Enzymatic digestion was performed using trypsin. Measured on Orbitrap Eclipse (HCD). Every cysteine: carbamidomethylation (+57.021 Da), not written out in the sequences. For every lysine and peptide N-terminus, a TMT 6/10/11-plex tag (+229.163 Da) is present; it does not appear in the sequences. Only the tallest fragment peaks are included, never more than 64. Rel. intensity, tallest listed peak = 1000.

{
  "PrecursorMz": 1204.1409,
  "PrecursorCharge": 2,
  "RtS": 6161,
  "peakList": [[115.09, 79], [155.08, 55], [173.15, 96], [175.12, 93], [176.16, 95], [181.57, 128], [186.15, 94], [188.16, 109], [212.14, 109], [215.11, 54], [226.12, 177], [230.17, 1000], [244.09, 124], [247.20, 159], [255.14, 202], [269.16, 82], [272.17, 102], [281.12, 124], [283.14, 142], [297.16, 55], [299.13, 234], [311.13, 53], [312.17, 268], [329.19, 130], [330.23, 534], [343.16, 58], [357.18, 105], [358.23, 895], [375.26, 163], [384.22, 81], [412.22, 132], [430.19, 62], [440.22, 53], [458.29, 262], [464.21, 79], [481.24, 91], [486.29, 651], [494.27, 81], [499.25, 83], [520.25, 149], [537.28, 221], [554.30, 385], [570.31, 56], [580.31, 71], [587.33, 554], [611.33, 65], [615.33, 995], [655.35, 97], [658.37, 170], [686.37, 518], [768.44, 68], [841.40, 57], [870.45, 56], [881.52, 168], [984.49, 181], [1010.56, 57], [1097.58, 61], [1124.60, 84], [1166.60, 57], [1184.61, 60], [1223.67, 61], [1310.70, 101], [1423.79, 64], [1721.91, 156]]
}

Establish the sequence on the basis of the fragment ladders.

The precursor m/z of 1204.1409 at charge 2+ translates to a neutral mass of 2406.267 Da.

We read the y series from the C-terminus, starting from water plus a proton (19.018):
y1 175.12: +156.10 = R
y2 272.17: +97.05 = P
y3 329.19: +57.02 = G
y5 554.30: +225.11 = possibly P + Q (order not shown)
y6 655.35: +101.05 = T
y7 768.44: +113.09 = L/I
y8 881.52: +113.08 = L/I
y9 1010.56: +129.04 = E
y10 1124.60: +114.04 = N
y11 1223.67: +99.07 = V
y12 1310.70: +87.03 = S
y13 1423.79: +113.09 = L/I
y(n) 1721.91: +298.12 = unidentified residues
Remainder from the last y ion to MH+: 685.36 = unidentified residues

Starting from a proton (1.007), the b series reads from the N-terminus:
b1 358.23: +357.22 = Q with the terminal +229.16
b2 486.29: +128.06 = Q
b3 615.33: +129.04 = E
b4 686.37: +71.04 = A
b6 870.45: +184.08 = possibly P + S (order not shown)
b7 984.49: +114.04 = N
b8 1097.58: +113.09 = L/I
b9 1184.61: +87.03 = S

These singly charged ions give only part of the sequence: QQEA<gap 184.08>NLSVNELLT<gap 225.11>GPR. Any L could be I.

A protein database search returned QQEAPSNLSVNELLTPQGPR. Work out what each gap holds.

Gap 184.08 -> PS (184.085)
Gap 225.11 -> PQ (225.111)
Total: 2406.271 Da calculated, 2406.267 Da from the precursor.

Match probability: 99%
Interpreted peaks:
175.12  y1
272.17  y2
329.19  y3
554.30  y5
655.35  y6
768.44  y7
881.52  y8
1010.56  y9
1124.60  y10
1223.67  y11
1310.70  y12
1423.79  y13
1721.91  y16
358.23  b1
486.29  b2
615.33  b3
686.37  b4
870.45  b6
984.49  b7
1097.58  b8
1184.61  b9
255.14  y2-17
312.17  y3-17
440.22  y4-17
537.28  y5-17
1166.60  b9-18
330.23  a1
458.29  a2
587.33  a3
658.37  a4
155.08  internal-GP
226.12  internal-PQ
244.09  internal-NE
281.12  internal-PSN-18
283.14  internal-PQG
299.13  internal-PSN
343.16  internal-VNE
357.18  internal-NEL
412.22  internal-PSNL
430.19  internal-SVNE
499.25  internal-PSNLS
230.17  tag ion